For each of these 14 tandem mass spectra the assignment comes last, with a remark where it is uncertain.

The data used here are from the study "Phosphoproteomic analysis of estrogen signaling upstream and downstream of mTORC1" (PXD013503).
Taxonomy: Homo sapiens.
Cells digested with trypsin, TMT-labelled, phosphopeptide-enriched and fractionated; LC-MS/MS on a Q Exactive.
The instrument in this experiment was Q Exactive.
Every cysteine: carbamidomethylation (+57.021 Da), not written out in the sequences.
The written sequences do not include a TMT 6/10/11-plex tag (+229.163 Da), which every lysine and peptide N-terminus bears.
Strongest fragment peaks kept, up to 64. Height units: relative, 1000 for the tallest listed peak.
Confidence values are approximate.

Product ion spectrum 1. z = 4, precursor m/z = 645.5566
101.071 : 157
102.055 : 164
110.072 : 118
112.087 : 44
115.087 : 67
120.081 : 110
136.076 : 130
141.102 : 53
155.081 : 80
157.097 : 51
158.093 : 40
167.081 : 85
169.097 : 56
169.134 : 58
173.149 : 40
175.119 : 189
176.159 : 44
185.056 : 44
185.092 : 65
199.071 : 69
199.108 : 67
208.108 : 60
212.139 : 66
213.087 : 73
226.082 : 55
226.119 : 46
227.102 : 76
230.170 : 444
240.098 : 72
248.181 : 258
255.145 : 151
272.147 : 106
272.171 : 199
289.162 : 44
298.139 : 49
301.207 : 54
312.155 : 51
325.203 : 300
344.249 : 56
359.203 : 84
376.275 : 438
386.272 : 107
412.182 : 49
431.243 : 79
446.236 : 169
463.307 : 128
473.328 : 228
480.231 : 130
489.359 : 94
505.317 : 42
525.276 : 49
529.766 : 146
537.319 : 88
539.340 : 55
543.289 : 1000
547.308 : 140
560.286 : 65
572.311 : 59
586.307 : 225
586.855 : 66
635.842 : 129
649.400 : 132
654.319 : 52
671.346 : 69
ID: RPPS[+79.9663]PDVIVLS[+79.9663]DNEQPSSPR (0.99)
Annotation: imm. Q at 101.071 | imm. E at 102.055 | imm. R-NH3 at 112.087 | internal PS-CO at 157.097 | y1-NH3 at 158.093 | internal PS-H2O at 167.081 | y1 at 175.119 | internal PS at 185.092 | internal PD at 213.087 | internal QP at 226.119 | intact tag at 230.170 | y2-NH3 at 255.145 | y5^2 at 272.147 | y2 at 272.171 | internal PDV at 312.155 | b4-H3PO4^2 at 325.203 | y3 at 359.203 | b1 at 386.272 | b6-H3PO4^2 at 431.243 | y4 at 446.236 | b6^2 at 480.231 | y5-H2O at 525.276 | b7^2 at 529.766 | b8-H3PO4^2 at 537.319 | y5 at 543.289 | b8^2 at 586.307 | b9-H3PO4^2 at 586.855 | b9^2 at 635.842 | b4-H3PO4 at 649.400 | y6-NH3 at 654.319 | y6 at 671.346

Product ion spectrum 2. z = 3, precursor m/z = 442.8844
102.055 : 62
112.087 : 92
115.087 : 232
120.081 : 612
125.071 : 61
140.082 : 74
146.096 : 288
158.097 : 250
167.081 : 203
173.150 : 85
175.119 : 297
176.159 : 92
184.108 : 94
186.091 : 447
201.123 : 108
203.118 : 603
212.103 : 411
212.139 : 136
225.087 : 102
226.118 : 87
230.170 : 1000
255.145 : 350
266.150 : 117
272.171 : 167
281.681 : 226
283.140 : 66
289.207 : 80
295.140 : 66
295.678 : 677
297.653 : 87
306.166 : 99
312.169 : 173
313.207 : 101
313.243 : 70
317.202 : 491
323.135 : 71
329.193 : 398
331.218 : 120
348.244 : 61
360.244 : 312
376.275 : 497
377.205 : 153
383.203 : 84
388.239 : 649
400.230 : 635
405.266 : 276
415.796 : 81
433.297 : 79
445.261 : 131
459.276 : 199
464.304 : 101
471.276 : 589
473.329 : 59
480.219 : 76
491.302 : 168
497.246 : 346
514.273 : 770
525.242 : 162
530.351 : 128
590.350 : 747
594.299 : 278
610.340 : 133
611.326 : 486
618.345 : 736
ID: SAT[+79.9663]FPNAGPR (0.99)
Annotation: imm. R-NH3 at 112.087 | imm. F at 120.081 | y1 at 175.119 | internal PN-CO at 184.108 | internal NA at 186.091 | internal PN at 212.103 | internal AGP at 226.118 | intact tag at 230.170 | y2-NH3 at 255.145 | y2 at 272.171 | internal PNA at 283.140 | a1 at 289.207 | y6-NH3^2 at 297.653 | y6^2 at 306.166 | y3-NH3 at 312.169 | b1 at 317.202 | y3 at 329.193 | a2 at 360.244 | y4-NH3 at 383.203 | b2 at 388.239 | y4 at 400.230 | b3-H3PO4 at 471.276 | y5-NH3 at 497.246 | y5 at 514.273 | y6-NH3 at 594.299 | y6 at 611.326 | b4-H3PO4 at 618.345

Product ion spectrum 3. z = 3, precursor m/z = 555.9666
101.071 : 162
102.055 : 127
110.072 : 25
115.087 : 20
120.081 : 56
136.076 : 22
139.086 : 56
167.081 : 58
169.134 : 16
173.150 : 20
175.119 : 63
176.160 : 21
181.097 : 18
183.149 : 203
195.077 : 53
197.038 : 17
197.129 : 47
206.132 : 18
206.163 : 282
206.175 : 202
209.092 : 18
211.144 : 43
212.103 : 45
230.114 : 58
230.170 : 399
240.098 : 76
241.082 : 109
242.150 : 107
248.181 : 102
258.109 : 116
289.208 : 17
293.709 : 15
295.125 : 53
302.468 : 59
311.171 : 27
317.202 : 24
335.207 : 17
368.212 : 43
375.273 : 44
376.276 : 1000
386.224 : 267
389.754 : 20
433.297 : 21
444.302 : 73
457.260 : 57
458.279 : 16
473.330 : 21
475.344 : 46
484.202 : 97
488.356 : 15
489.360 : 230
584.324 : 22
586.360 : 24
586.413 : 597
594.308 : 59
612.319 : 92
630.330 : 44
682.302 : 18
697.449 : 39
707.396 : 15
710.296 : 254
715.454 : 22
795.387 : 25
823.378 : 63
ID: SS[+79.9663]PEIQEPIK (0.98)
Annotation: imm. Q at 101.071 | imm. E at 102.055 | internal PI-CO at 183.149 | internal PI at 211.144 | internal QE-CO at 230.114 | intact tag at 230.170 | internal QE-H2O at 240.098 | internal IQ at 242.150 | internal QE at 258.109 | a1 at 289.208 | y3^2 at 293.709 | b1 at 317.202 | y1 at 376.276 | b2-H3PO4 at 386.224 | b2 at 484.202 | y2 at 489.360 | y3 at 586.413 | b4-H3PO4 at 612.319 | a4 at 682.302 | y4-H2O at 697.449 | b4 at 710.296 | y4 at 715.454 | a5 at 795.387 | b5 at 823.378

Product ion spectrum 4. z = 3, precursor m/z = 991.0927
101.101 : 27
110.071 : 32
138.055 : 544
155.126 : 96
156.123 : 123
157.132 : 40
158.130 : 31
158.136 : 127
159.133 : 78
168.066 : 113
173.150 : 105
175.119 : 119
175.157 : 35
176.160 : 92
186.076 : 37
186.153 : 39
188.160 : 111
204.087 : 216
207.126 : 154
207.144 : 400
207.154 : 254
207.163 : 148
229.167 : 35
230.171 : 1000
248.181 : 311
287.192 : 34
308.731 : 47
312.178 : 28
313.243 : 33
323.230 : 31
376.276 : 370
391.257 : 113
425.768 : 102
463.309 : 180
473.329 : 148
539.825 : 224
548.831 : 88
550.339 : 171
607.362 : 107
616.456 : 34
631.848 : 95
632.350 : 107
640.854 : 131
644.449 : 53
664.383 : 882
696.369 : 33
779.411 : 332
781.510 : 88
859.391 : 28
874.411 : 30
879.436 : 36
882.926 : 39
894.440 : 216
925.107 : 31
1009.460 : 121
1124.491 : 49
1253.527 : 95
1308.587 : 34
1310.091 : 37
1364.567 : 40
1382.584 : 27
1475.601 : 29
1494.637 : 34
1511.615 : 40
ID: GKHS[+79.9663]LDS[+79.9663]DEEEDDDDGGSSK as its M+2 isotope (0.99)
Annotation: imm. H at 110.071 | intact tag at 230.171 | b1 at 287.192 | y1 at 376.276 | b3^2 at 391.257 | b4-H3PO4^2 at 425.768 | y2 at 463.309 | b6-H3PO4^2 at 539.825 | y3 at 550.339 | y4 at 607.362 | a2 at 616.456 | b2 at 644.449 | y5 at 664.383 | y6 at 779.411 | b3 at 781.510 | b11-H3PO4^2 at 874.411 | y7 at 894.440 | y8 at 1009.460 | y9 at 1124.491 | y10 at 1253.527 | y11-H2O at 1364.567 | y11 at 1382.584 | y12 at 1511.615

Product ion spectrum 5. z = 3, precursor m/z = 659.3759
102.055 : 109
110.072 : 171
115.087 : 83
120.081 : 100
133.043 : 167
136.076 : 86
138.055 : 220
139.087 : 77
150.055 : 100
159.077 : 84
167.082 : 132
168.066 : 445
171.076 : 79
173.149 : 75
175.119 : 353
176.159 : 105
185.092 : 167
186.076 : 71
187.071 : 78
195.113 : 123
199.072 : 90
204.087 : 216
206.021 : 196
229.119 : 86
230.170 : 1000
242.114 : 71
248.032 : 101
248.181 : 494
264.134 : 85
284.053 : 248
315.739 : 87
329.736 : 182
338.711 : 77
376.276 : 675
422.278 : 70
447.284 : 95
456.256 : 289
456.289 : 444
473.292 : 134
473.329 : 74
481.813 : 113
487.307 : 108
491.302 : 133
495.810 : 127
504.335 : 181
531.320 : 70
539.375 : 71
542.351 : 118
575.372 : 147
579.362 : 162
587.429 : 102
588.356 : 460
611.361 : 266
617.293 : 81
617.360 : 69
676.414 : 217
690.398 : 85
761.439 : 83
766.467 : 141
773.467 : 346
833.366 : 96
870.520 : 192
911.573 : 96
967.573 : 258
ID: KAPSS[+79.9663]PPPPPPPLR (0.90); or KAPS[+79.9663]SPPPPPPPLR (0.10)
Too few site-determining ions to place the modification firmly.
Annotation, taking the likeliest candidate: y1 at 175.119 | intact tag at 230.170 | b2^2 at 329.736 | y6^2 at 338.711 | b5-H3PO4^2 at 456.289 | y5 at 579.362 | b1 at 587.429 | y6 at 676.414 | y7 at 773.467 | y8 at 870.520 | b5-H3PO4 at 911.573 | y9 at 967.573

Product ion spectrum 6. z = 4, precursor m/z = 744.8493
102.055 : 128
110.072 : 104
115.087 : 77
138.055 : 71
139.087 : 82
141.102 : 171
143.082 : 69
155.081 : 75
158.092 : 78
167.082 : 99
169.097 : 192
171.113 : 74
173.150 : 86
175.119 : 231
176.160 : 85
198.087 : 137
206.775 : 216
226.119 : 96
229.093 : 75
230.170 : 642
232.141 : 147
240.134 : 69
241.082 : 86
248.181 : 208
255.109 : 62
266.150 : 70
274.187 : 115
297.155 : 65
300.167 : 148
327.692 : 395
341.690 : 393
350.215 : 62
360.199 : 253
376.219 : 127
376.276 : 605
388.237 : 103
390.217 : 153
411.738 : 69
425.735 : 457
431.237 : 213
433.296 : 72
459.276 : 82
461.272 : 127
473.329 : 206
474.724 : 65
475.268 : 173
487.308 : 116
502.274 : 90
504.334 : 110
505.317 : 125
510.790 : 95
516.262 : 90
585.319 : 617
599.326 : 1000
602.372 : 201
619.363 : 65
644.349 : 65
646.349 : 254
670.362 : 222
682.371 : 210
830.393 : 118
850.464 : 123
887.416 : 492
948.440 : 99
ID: unassigned

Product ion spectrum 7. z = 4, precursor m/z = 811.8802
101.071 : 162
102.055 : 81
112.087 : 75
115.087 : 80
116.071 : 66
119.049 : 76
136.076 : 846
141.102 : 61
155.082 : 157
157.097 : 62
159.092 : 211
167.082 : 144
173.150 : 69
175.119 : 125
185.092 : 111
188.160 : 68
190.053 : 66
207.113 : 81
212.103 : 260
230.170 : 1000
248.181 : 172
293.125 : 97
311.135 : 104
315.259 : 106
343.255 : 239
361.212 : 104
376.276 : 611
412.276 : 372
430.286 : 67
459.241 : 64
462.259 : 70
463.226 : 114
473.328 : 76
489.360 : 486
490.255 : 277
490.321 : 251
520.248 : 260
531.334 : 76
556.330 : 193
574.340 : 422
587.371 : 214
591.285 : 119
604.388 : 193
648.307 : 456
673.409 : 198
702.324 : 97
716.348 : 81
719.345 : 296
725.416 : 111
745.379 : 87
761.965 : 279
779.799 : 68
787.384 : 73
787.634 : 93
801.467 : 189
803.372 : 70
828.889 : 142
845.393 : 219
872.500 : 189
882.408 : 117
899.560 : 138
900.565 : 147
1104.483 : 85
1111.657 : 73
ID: not identified

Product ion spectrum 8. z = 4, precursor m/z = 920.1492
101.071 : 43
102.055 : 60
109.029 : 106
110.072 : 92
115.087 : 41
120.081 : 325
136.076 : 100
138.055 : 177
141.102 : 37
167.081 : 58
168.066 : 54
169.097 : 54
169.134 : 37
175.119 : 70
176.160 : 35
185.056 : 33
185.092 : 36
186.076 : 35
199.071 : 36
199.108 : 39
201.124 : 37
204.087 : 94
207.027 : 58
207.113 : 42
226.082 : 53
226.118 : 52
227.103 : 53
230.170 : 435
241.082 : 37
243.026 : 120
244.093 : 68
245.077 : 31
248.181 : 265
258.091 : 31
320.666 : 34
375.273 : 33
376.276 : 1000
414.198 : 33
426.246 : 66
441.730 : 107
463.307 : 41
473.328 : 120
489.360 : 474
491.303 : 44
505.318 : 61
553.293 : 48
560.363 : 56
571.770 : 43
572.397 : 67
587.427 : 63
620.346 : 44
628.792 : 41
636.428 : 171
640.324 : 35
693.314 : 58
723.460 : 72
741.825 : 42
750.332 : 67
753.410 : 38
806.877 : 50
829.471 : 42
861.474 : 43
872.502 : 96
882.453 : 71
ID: no peptide assigned

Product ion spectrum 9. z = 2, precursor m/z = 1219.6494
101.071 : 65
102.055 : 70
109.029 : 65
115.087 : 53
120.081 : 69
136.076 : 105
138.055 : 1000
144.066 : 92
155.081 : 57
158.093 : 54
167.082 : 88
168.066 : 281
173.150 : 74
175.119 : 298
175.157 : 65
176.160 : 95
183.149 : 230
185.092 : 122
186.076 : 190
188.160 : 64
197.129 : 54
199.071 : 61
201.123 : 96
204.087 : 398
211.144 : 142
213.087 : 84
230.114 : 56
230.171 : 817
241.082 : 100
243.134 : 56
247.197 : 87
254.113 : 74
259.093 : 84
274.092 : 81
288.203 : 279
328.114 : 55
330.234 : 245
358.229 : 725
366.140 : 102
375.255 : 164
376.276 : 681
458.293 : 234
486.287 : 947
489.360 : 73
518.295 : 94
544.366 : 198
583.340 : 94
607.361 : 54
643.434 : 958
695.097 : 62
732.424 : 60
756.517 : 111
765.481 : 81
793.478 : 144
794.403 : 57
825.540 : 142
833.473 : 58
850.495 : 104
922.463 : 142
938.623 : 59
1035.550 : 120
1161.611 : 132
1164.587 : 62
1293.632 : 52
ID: no confident match

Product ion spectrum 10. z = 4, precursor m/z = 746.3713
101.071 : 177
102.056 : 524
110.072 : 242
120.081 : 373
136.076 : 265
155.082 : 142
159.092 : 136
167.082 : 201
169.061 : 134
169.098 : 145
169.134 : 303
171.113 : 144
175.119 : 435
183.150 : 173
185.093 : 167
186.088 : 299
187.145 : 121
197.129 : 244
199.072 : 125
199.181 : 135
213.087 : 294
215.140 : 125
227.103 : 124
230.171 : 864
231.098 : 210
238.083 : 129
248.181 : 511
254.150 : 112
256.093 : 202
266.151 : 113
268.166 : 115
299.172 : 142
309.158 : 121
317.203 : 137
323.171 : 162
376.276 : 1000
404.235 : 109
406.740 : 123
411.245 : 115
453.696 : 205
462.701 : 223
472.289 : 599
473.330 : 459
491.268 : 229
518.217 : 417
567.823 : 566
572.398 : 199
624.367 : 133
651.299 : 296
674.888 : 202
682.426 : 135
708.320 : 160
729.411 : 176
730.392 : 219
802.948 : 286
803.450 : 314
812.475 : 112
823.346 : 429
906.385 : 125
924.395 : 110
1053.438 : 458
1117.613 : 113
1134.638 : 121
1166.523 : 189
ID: no peptide assigned

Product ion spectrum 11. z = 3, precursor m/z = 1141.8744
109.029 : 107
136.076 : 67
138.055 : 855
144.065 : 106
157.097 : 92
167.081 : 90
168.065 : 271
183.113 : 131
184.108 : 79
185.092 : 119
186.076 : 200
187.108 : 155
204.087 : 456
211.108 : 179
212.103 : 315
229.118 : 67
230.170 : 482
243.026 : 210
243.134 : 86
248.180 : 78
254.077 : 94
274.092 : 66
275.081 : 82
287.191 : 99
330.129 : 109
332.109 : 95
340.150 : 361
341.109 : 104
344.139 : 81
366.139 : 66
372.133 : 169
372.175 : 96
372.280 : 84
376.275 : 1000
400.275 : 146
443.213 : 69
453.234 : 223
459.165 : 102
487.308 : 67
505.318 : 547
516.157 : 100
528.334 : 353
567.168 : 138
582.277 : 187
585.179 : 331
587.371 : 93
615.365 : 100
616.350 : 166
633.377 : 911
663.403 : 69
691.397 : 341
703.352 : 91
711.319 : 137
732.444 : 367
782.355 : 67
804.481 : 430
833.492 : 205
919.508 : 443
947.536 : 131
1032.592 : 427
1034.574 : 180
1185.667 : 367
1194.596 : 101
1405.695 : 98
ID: no peptide assigned

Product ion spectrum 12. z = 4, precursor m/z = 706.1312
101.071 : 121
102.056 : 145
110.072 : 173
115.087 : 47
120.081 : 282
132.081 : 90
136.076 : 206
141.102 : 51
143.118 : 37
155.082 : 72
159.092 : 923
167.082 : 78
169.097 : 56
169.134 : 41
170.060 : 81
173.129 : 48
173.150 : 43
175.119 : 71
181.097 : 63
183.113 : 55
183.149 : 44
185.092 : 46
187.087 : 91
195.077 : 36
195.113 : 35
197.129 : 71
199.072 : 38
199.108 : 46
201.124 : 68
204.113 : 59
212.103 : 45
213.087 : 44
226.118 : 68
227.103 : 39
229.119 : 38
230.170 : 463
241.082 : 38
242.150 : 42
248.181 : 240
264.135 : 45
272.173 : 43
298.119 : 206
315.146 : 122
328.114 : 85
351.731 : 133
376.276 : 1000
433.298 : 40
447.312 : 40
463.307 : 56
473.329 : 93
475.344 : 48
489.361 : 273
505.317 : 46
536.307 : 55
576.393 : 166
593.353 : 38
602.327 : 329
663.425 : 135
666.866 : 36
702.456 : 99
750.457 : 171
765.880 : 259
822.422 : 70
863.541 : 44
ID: KDPTGMDPDDIWQLSSSLK as its M+1 isotope (0.98)
Annotation: imm. Q at 101.071 | imm. W at 159.092 | internal LS-CO at 173.129 | internal PT-H2O at 181.097 | internal LS-H2O at 183.113 | internal DP-CO at 185.092 | internal PT at 199.108 | internal LS at 201.124 | internal DP at 213.087 | internal DI at 229.119 | intact tag at 230.170 | internal QL at 242.150 | internal WQ at 315.146 | internal DPD at 328.114 | b2^2 at 351.731 | y1 at 376.276 | y2 at 489.361 | y3 at 576.393 | b7^2 at 602.327 | y4 at 663.425 | b2 at 702.456 | y5 at 750.457 | b10^2 at 765.880 | b11^2 at 822.422 | y6 at 863.541

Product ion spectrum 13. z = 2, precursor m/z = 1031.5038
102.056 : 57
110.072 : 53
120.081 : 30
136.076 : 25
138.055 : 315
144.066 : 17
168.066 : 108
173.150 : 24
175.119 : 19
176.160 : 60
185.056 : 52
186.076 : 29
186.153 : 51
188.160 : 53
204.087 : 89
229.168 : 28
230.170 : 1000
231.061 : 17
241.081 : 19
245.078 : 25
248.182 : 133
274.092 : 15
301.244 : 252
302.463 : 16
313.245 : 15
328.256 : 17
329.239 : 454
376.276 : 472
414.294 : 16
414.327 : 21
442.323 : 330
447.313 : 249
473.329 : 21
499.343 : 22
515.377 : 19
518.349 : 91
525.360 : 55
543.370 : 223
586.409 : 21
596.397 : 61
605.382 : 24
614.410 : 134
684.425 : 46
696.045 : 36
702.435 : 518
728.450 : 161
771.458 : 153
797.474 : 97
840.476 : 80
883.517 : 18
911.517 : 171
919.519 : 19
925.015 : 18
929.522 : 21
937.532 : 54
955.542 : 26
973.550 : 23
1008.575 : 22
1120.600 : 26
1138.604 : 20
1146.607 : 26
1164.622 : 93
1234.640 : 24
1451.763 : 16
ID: VLTANS[+79.9663]NPSS[+79.9663]PSAAK (0.90); or VLTANSNPS[+79.9663]S[+79.9663]PSAAK (0.05)
Too few site-determining ions to place the modification firmly.
Annotation, taking the likeliest candidate: intact tag at 230.170 | a1 at 301.244 | b1 at 329.239 | y1 at 376.276 | a2 at 414.327 | b2 at 442.323 | y2 at 447.313 | a3 at 515.377 | y3 at 518.349 | b3-H2O at 525.360 | b3 at 543.370 | a4 at 586.409 | b4-H2O at 596.397 | y4 at 605.382 | b4 at 614.410 | y5-H2O at 684.425 | y5 at 702.435 | b5 at 728.450 | y6-H3PO4 at 771.458 | b6-H3PO4 at 797.474 | b7-H3PO4 at 911.517 | y8-H3PO4 at 955.542 | b8-H3PO4 at 1008.575

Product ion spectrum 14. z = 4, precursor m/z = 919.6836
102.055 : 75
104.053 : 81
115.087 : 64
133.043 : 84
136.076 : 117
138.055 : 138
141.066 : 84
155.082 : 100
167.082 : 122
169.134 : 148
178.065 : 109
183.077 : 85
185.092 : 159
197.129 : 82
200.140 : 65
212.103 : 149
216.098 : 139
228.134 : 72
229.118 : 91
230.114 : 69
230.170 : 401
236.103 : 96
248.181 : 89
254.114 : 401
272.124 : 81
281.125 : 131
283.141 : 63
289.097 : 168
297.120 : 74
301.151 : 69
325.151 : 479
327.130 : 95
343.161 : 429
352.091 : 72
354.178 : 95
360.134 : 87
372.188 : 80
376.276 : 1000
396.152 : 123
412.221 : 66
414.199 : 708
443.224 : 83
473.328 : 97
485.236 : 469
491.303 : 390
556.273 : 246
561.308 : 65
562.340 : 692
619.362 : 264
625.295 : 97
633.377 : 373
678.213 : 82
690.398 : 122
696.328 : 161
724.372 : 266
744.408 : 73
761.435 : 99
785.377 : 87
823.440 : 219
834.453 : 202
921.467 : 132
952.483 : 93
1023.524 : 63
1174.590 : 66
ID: no peptide assigned